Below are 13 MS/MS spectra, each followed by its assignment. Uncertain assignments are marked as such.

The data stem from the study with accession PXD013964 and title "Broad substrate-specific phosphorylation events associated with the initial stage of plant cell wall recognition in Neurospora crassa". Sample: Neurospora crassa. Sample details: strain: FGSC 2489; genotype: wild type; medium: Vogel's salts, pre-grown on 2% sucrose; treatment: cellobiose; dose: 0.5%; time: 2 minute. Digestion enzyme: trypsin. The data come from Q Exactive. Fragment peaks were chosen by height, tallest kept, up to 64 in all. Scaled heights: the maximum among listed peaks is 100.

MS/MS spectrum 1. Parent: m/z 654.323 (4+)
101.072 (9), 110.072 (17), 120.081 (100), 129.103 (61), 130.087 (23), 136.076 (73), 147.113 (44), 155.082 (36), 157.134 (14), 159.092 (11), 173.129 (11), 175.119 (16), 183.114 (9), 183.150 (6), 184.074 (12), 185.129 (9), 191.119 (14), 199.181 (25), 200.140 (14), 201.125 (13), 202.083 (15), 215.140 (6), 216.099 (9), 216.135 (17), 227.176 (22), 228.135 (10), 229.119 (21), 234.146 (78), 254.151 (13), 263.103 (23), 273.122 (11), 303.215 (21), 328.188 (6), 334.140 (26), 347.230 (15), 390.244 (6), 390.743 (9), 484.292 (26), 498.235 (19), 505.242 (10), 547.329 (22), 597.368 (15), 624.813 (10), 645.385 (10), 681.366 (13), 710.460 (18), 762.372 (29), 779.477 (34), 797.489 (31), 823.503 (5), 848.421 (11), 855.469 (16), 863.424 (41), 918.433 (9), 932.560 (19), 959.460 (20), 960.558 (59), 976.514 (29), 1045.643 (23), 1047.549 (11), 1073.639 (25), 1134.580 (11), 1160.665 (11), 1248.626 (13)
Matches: {"NDKFPSSAAFDAINSALTGSEADRK with an M+2 precursor": "strong, 90%"}
Monoisotopic mass: 2611.2514 Da; Order not fixed by the main ion series: N1-F4, P5-A9, F10-A12, G19-D23
Annotated peaks:
120.081 → imm. F
129.103 → y1-H2O+
147.113 → y1+
863.424 → y8+
762.372 → y7+
976.514 → y9+
334.140 → int(AFD)
130.087 → y1-NH3+
303.215 → y2+
202.083 → a2+
1248.626 → y12+
681.366 → y13++
273.122 → int(NSA)
1047.549 → y10+
1134.580 → y11+
505.242 → b4+
624.813 → y12++
918.433 → b9+

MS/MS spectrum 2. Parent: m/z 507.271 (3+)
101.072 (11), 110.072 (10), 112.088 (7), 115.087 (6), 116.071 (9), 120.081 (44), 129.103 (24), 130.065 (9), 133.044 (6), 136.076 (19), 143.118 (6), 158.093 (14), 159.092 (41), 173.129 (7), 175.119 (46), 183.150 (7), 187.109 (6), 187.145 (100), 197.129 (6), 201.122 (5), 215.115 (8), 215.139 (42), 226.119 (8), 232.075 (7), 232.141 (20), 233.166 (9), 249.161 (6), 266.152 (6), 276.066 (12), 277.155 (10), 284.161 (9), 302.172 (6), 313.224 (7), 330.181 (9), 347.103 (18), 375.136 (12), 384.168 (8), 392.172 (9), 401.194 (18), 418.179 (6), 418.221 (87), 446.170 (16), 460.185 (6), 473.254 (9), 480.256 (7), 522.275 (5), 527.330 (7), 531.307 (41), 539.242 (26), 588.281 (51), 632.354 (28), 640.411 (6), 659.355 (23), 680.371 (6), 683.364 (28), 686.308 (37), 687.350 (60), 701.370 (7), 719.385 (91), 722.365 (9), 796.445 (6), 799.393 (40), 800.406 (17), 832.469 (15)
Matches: {"KLAC[Carbamidomethyl]DVISTLWGR with an M+1 precursor": "very strong, 99%"}
Monoisotopic mass: 1517.8024 Da; Order not fixed by the main ion series: K1-A3
Annotated peaks:
187.145 → int(TL-CO)
719.385 → y6+
418.221 → y3+
687.350 → b6+
588.281 → b5+
175.119 → y1+
215.139 → int(TL)
159.092 → imm. W
531.307 → y4+
632.354 → y5+
659.355 → a6+
232.141 → y2+
347.103 → int(AC[Carbamidomethyl]D)
401.194 → y3-NH3+
446.170 → int(AC[Carbamidomethyl]DV)
832.469 → y7+
158.093 → y1-NH3+
375.136 → int(C[Carbamidomethyl]DV)
276.066 → int(C[Carbamidomethyl]D)
473.254 → b4+
284.161 → int(IST-H2O)
215.115 → y2-NH3+
173.129 → int(IS-CO)
112.088 → imm. R-NH3
701.370 → y6-H2O+
232.075 → int(AC[Carbamidomethyl])
313.224 → b3+
460.185 → int(LAC[Carbamidomethyl]D)
133.044 → imm. C(cam)
302.172 → int(IST)
197.129 → int(TL-H2O)
201.122 → int(IS)

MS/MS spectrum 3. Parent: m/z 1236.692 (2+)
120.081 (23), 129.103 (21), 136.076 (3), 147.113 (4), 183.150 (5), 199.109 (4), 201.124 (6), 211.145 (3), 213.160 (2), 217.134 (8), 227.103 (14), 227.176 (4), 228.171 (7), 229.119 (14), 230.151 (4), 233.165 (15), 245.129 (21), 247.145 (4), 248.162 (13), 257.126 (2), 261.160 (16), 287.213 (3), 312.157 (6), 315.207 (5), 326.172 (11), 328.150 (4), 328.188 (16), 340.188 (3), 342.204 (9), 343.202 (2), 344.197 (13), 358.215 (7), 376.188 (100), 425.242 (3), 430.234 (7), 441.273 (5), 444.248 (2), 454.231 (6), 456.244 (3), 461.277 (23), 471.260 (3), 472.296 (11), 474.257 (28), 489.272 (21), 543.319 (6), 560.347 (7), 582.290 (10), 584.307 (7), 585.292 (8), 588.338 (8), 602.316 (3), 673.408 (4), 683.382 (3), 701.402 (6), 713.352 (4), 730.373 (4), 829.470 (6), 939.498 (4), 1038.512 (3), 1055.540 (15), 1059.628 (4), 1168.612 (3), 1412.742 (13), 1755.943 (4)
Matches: {"FLDLVKPFVPFLPEVQQPETK with an M+1 precursor": "very strong, 99%"}
Monoisotopic mass: 2470.3512 Da; Order not fixed by the main ion series: F1-L2, P7-V9, P10-F11, P13-V15, P18-E19
Annotated peaks:
376.188 → b3+
474.257 → y4+
461.277 → a4+
120.081 → imm. F
129.103 → y1-H2O+
489.272 → b4+
245.129 → int(PF)
261.160 → b2+
328.188 → int(DLV)
233.165 → a2+
1055.540 → y9+
227.103 → int(PE)
229.119 → int(LD)
248.162 → y2+
1412.742 → y12+
344.197 → int(PFV)
326.172 → int(PEV)
472.296 → int(VKPF)
582.290 → int(PEVQQ)
342.204 → int(LDL)
217.134 → int(PF-CO)
585.292 → y5-NH3+
588.338 → b5+
358.215 → int(PFL)
560.347 → a5+
228.171 → int(VK)
584.307 → y5-H2O+
454.231 → int(PEVQ)
201.124 → int(LD-CO)
701.402 → int(PFVPFL)
183.150 → int(LP-CO)
441.273 → int(LDLV)
230.151 → y2-H2O+
247.145 → int(FV)
1755.943 → y15+
147.113 → y1+
328.150 → int(PET)
713.352 → y6-NH3+
199.109 → int(PE-CO)
1059.628 → b9+
730.373 → y6+
471.260 → b4-H2O+
683.382 → int(PFLPEV)
340.188 → int(LPE)
1038.512 → y9-NH3+
211.145 → int(LP)
602.316 → y5+
456.244 → y4-H2O+
1168.612 → y10+
213.160 → int(LV)
257.126 → int(QQ)

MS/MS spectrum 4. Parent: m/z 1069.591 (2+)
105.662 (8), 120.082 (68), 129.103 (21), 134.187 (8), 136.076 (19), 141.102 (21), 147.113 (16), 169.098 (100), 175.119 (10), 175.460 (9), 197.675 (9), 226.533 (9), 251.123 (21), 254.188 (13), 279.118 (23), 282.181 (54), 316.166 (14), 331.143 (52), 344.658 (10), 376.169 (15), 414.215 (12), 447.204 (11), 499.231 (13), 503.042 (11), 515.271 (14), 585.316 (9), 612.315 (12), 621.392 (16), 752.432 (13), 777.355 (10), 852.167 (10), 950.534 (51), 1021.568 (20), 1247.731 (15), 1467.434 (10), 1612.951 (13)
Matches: {"MFPAIC[Carbamidomethyl]GILLAPTMFLTLK with an M+1 precursor": "very strong, 99%"}
Monoisotopic mass: 2136.1549 Da; Order not fixed by the main ion series: M1-F2, I5-G7, P12-T13, F15-L18
Annotated peaks:
120.082 → imm. F
282.181 → int(PAI)
331.143 → int(IC[Carbamidomethyl]G)
950.534 → y8+
279.118 → b2+
129.103 → y1-H2O+
251.123 → a2+
1021.568 → y9+
621.392 → y5+
147.113 → y1+
1247.731 → y11+
376.169 → b3+
316.166 → int(FPA)
499.231 → int(PAIC[Carbamidomethyl]G)
752.432 → y6+
612.315 → int(PAIC[Carbamidomethyl]GI)
447.204 → b4+
777.355 → b7+

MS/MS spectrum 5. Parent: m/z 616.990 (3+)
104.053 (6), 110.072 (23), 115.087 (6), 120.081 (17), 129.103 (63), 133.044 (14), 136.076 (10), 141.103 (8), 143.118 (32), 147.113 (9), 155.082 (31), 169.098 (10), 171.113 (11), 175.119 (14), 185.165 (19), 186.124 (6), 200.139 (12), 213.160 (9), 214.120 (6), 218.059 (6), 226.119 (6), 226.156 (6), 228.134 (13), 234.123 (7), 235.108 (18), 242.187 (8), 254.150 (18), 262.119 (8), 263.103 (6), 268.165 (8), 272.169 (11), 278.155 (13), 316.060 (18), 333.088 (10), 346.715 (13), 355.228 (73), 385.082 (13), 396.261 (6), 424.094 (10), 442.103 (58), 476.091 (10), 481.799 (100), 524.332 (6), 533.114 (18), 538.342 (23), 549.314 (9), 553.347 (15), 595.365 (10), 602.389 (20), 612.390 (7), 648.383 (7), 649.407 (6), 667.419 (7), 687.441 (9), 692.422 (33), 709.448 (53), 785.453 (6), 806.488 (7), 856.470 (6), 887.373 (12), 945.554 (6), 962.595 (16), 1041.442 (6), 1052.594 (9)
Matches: {"C[Pyro-carbamidomethyl]GDC[Carbamidomethyl]GIKLPGVPALRPR": "moderate, 70%"}
Annotated peaks:
481.799 → y9++
355.228 → y6++
709.448 → y6+
692.422 → y6-NH3+
143.118 → int(GI-CO)
155.082 → int(PG)
538.342 → y10++
602.389 → y11++
316.060 → b3+
533.114 → b5+
254.150 → int(PGV)
962.595 → y9+
133.044 → imm. C(cam)
175.119 → y1+
346.715 → y6-NH3++
887.373 → b8+
272.169 → y2+
171.113 → int(GI)
476.091 → b4+
333.088 → int(GDC[Carbamidomethyl])
169.098 → int(PA)
595.365 → y5-NH3+
687.441 → y13++
141.103 → int(PA-CO)
268.165 → int(LPG)
242.187 → int(IK)
612.390 → y5+
524.332 → y4-NH3+
218.059 → int(C[Carbamidomethyl]G)
1041.442 → b10+
945.554 → y9-NH3+
396.261 → int(KLPG)

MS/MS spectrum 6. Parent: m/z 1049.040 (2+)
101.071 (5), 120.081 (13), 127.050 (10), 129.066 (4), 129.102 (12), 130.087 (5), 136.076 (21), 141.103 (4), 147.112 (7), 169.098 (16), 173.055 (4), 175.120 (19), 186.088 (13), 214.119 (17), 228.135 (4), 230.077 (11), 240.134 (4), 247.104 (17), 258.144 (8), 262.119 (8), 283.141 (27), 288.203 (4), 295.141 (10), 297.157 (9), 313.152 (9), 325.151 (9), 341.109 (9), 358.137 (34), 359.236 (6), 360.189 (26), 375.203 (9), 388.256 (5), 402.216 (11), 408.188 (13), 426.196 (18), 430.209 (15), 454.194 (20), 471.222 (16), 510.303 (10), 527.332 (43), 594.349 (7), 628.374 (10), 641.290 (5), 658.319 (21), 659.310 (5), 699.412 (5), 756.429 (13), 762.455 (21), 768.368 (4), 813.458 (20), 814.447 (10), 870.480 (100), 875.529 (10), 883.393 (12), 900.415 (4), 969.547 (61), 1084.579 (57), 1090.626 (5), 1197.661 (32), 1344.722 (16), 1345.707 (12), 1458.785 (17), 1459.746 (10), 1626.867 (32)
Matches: {"LN[Deamidated]GGQPANFLDVGGGATPAAIR": "moderate, 70%", "LNGGQ[Deamidated]PANFLDVGGGATPAAIR": "very weak, 25%"}
Too few site-determining ions to place the modification firmly.
Annotated peaks for the first candidate:
870.480 → y10+
969.547 → y11+
1084.579 → y12+
527.332 → y5+
358.137 → int(N[Deamidated]GGQ)
1197.661 → y13+
1626.867 → y17+
283.141 → int(GQP)
658.319 → int(PANFLD)
813.458 → y9+
454.194 → b5-NH3+
175.120 → y1+
1458.785 → y15+
214.119 → int(VGG)
471.222 → b5+
169.098 → int(PA)
1344.722 → y14+
430.209 → int(PANF)
186.088 → int(GQ)
756.429 → y8+
120.081 → imm. F
883.393 → b9-NH3+
230.077 → int(N[Deamidated]GG)
628.374 → y6+
510.303 → y5-NH3+
325.151 → b4-H2O+
297.157 → int(QPA)
375.203 → int(NFL)
262.119 → int(NF)
258.144 → a3+
359.236 → y3+
101.071 → imm. Q
699.412 → y7+
141.103 → int(PA-CO)
129.066 → int(GA)
288.203 → y2+
173.055 → int(N[Deamidated]G)
240.134 → int(PAA)
900.415 → b9+

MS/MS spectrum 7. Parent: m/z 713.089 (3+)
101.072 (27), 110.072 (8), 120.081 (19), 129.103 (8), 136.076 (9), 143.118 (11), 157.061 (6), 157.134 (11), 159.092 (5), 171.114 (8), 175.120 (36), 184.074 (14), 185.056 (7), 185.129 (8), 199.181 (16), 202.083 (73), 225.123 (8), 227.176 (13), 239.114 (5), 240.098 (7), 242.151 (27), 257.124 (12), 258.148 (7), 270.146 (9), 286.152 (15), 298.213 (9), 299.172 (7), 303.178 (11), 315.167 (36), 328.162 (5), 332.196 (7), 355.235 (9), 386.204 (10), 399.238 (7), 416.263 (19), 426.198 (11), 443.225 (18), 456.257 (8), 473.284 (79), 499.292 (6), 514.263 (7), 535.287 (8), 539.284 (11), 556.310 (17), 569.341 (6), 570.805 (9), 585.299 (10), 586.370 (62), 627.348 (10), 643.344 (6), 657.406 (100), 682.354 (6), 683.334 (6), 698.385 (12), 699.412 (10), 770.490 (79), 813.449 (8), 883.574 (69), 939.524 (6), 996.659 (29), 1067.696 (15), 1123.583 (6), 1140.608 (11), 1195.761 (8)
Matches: {"SNLQLSGLQQAILLAIGLQR with an M+1 precursor": "very strong, 99%"}
Monoisotopic mass: 2135.2426 Da; Order not fixed by the main ion series: S1-N2, G7-L8
Annotated peaks:
657.406 → y6+
770.490 → y7+
473.284 → y4+
202.083 → b2+
883.574 → y8+
586.370 → y5+
315.167 → b3+
175.120 → y1+
996.659 → y9+
242.151 → int(LQ)
101.072 → imm. Q
416.263 → y3+
443.225 → b4+
556.310 → b5+
199.181 → int(IL-CO)
1067.696 → y10+
286.152 → y2-NH3+
184.074 → b2-H2O+
227.176 → int(IL)
257.124 → int(QQ)
143.118 → int(GL-CO)
426.198 → b4-NH3+
157.134 → int(AI-CO)
303.178 → y2+
539.284 → b5-NH3+
1140.608 → b11+
386.204 → int(QLSG)
355.235 → int(LQL)
298.213 → int(AIL)
171.114 → int(GL)
1195.761 → y11+
813.449 → b8+
185.129 → int(AI)
456.257 → y4-NH3+
399.238 → y3-NH3+
299.172 → int(GLQ)
185.056 → b2-NH3+
258.148 → int(LSG)
643.344 → b6+
683.334 → b7-NH3+
682.354 → b7-H2O+
1123.583 → b11-NH3+
569.341 → y5-NH3+
328.162 → int(QQA)

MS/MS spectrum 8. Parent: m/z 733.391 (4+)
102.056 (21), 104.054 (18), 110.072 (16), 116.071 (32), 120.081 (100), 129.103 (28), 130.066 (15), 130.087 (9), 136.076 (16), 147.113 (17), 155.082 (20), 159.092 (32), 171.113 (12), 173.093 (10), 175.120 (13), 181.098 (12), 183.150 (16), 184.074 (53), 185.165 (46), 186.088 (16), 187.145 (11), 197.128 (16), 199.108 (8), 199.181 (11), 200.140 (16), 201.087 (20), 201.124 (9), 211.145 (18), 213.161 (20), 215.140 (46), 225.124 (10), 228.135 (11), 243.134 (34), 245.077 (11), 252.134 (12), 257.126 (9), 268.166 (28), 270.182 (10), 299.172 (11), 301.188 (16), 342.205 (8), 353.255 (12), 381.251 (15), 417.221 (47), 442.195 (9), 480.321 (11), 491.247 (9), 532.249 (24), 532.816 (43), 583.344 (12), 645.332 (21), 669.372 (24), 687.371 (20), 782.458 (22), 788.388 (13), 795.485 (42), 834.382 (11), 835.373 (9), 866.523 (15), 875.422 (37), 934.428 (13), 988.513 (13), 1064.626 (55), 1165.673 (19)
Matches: {"VLGFSDEWFAEAANLLTPTAPIRQPGK with an M+2 precursor": "strong, 85%"}
Monoisotopic mass: 2927.5181 Da; Order not fixed by the main ion series: V1-L2, F4-W8, F9-L16, P18-T19, P21-Q24, P25-G26
Annotated peaks:
120.081 → imm. F
1064.626 → y10+
185.165 → a2+
532.816 → y10++
795.485 → y7+
159.092 → imm. W
129.103 → y1-H2O+
102.056 → imm. E
213.161 → b2+
1165.673 → y11+
147.113 → y1+
301.188 → y3+
866.523 → y8+
934.428 → b8+
583.344 → y11++
299.172 → int(ANL)
270.182 → b3+
257.126 → int(AAN)
130.087 → y1-NH3+

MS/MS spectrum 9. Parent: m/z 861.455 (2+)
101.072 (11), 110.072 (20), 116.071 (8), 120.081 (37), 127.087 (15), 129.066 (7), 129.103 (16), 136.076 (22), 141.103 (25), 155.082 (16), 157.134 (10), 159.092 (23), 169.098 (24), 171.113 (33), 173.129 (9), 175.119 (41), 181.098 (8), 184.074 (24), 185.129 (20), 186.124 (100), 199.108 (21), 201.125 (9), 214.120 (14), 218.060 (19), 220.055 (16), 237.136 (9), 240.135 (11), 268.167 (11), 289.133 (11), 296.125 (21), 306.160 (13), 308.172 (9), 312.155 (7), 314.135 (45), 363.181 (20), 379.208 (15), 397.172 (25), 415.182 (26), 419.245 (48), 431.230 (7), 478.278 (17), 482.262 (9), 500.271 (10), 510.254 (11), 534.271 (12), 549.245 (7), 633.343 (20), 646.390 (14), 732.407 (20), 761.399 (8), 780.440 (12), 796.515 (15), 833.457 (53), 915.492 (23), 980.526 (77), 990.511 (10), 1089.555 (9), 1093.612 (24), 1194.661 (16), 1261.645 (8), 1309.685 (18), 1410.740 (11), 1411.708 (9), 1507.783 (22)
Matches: {"NVPTDTLFTVVDLMR with an M+1 precursor": "very strong, 99%"}
Monoisotopic mass: 1719.8866 Da; Order not fixed by the main ion series: N1-V2
Annotated peaks:
186.124 → a2+
980.526 → y8+
833.457 → y7+
419.245 → y3+
314.135 → int(PTD)
175.119 → y1+
120.081 → imm. F
171.113 → int(PT-CO)
415.182 → int(PTDT)
1093.612 → y9+
1507.783 → y13+
296.125 → int(PTD-H2O)
199.108 → int(PT)
732.407 → y6+
633.343 → y5+
1309.685 → y11+
1194.661 → y10+
214.120 → b2+
306.160 → y2+
534.271 → y4+
289.133 → y2-NH3+
1410.740 → y12+
201.125 → int(TV)
173.129 → int(TV-CO)
181.098 → int(PT-H2O)

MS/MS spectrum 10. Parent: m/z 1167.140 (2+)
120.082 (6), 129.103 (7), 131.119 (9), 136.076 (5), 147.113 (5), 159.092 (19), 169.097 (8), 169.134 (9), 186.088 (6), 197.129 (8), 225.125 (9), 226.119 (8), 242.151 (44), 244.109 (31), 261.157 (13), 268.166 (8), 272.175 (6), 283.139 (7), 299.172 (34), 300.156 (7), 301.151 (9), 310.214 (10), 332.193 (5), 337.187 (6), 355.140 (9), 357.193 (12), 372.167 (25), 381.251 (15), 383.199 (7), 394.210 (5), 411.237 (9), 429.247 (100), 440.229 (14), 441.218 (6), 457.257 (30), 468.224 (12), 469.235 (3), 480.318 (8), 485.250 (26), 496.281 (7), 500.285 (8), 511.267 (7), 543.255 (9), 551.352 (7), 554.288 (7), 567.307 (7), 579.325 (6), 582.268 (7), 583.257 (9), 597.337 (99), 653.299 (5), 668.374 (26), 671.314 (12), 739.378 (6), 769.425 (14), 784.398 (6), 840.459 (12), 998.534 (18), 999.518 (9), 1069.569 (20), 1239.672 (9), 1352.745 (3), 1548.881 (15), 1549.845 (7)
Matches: {"IQGWIDAPVLAVAGTATAPAPAGGK with an M+1 precursor": "very strong, 99%"}
Monoisotopic mass: 2331.2587 Da; Order not fixed by the main ion series: I1-Q2, I5-A7, P8-V9, A11-V12, G14-T15
Annotated peaks:
429.247 → y5+
597.337 → y7+
242.151 → b2+
299.172 → b3+
244.109 → int(GW)
457.257 → a4+
485.250 → b4+
668.374 → y8+
372.167 → int(QGW)
1069.569 → y13+
159.092 → imm. W
998.534 → y12+
1548.881 → y18+
381.251 → int(APVL)
769.425 → y9+
261.157 → y3+
357.193 → int(GWI)
468.224 → b4-NH3+
840.459 → y10+
310.214 → int(PVL)
1239.672 → y15+
225.125 → b2-NH3+
301.151 → int(AGTA)
169.134 → int(PV-CO)
197.129 → int(PV)
480.318 → int(PVLAV)
169.097 → int(AP)
500.285 → y6+
268.166 → int(APV)
226.119 → int(PAG)
300.156 → int(IDA)
283.139 → int(PAGG)
129.103 → y1-H2O+
186.088 → int(QG)
337.187 → int(APAP)
784.398 → b7+
332.193 → y4+
147.113 → y1+
394.210 → int(PAPAG)
1352.745 → y16+

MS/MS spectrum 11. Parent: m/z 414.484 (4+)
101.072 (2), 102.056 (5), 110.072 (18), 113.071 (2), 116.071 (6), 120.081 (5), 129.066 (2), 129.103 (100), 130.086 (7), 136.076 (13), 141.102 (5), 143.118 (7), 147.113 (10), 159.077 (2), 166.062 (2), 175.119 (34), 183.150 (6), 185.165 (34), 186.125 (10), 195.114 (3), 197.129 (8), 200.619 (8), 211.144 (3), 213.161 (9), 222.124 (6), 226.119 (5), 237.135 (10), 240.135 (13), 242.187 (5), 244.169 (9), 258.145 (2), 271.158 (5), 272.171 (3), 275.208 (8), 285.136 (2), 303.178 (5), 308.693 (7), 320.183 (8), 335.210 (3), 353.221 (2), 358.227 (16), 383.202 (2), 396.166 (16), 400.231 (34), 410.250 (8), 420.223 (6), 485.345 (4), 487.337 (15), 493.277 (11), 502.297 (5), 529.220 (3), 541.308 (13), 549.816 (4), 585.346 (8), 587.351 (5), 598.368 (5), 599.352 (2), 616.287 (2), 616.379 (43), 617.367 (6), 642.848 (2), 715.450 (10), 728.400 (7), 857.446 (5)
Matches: {"EKLGEIKEE[Methyl]GKPQR": "moderate, 80%", "EKLGEIKE[Methyl]EGKPQR": "very weak, 10%"}
Too few site-determining ions to place the modification firmly.
Annotated peaks for the first candidate:
400.231 → y3+
175.119 → y1+
541.308 → y9-NH3++
240.135 → b2-H2O+
493.277 → y8++
585.346 → y5+
200.619 → y3++
728.400 → y6+
420.223 → y7-H2O++
102.056 → a1+
857.446 → y7+
303.178 → y2+
549.816 → y9++
383.202 → y3-NH3+
101.072 → imm. Q
258.145 → b2+
642.848 → y11++
353.221 → b3-H2O+

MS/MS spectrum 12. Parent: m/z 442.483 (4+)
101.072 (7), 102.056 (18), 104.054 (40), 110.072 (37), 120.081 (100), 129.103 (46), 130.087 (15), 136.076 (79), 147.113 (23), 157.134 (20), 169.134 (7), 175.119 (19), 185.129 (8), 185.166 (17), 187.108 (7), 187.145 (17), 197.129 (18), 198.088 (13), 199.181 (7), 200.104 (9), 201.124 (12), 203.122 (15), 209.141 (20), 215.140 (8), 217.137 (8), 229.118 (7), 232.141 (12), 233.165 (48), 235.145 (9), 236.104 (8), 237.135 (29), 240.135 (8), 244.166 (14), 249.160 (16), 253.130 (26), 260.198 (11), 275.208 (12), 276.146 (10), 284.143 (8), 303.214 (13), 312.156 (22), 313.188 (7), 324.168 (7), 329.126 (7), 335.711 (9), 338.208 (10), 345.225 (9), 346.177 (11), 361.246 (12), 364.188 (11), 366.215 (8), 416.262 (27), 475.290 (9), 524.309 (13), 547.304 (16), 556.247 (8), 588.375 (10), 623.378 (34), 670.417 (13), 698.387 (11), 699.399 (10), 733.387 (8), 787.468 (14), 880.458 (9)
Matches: {"HVSYSEYLAQLAEKK with an M+1 precursor": "very strong, 99%"}
Monoisotopic mass: 1764.9046 Da; Order not fixed by the main ion series: H1-V2, Y4-L8, A9-Q10, A12-E13
Annotated peaks:
136.076 → imm. Y
129.103 → y1-H2O+
110.072 → imm. H
237.135 → b2+
147.113 → y1+
209.141 → a2+
102.056 → imm. E
130.087 → y1-NH3+
787.468 → y7+
275.208 → y2+
699.399 → y6-NH3+
588.375 → y5+
475.290 → y4+
556.247 → b5-H2O+
313.188 → int(LAQ)
101.072 → imm. Q
324.168 → b3+

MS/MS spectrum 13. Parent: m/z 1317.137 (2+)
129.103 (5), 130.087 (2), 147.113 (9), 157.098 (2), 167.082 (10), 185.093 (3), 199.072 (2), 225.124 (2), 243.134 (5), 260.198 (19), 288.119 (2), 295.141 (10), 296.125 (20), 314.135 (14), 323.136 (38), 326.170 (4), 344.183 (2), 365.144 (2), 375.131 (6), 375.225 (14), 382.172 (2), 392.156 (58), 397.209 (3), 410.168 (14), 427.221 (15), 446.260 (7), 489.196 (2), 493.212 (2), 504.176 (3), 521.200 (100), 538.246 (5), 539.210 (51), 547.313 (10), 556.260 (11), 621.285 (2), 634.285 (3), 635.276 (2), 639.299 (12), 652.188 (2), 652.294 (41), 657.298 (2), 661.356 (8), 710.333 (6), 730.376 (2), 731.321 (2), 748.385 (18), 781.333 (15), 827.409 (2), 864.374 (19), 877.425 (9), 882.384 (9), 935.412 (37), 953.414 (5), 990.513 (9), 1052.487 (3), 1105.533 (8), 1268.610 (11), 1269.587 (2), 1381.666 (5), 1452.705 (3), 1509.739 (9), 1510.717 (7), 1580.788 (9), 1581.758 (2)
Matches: {"KGAWAFSNKDQGYAVSDC[Carbamidomethyl]VSEALK with an M+2 precursor": "weak, 55%"}
Annotated peaks:
260.198 → y2+
748.385 → b7+
547.313 → y5+
147.113 → y1+
990.513 → b9+
661.356 → b6+
1105.533 → b10+
129.103 → y1-H2O+
130.087 → y1-NH3+
730.376 → b7-H2O+